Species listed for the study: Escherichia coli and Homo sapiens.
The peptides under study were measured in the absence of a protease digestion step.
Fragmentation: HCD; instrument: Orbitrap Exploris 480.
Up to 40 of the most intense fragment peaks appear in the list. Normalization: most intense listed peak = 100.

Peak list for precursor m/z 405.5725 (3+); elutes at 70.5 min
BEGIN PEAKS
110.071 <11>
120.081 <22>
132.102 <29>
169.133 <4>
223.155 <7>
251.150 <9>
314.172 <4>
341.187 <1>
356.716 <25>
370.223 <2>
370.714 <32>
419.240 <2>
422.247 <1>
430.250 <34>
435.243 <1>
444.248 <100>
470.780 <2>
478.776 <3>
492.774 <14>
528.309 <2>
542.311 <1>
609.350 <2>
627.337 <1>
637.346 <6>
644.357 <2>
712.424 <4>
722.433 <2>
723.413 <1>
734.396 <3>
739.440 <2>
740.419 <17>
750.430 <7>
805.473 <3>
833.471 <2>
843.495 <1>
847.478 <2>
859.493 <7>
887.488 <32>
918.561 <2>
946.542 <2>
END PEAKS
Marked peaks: 444.248 -> b7 2+ | 887.488 -> b7 | 370.714 -> b6 2+ | 132.102 -> y1 | 120.081 -> imm(F) | 740.419 -> b6 | 492.774 -> b8 2+ | 110.071 -> imm(H) | 251.150 -> b2 | 859.493 -> a7 | 223.155 -> a2 | 712.424 -> a6 | 314.172 -> b5 2+ | 627.337 -> b5 | 435.243 -> b7-H2O 2+ | 542.311 -> b9 2+
First choice: HLYRGIFPVL
Reliability: firm, 99%
Alternative assignments: none in contention
PTMs: none
Chemical formula: C60H91N15O12
Theoretical neutral mass: 1213.6972 Da
Share of listed intensity explained: 72%
Cleavages seen: 6 of 9
Organism: Homo sapiens
Neutral mass: 1213.696 Da
Order taken from the database: H1-L2, Y3-G5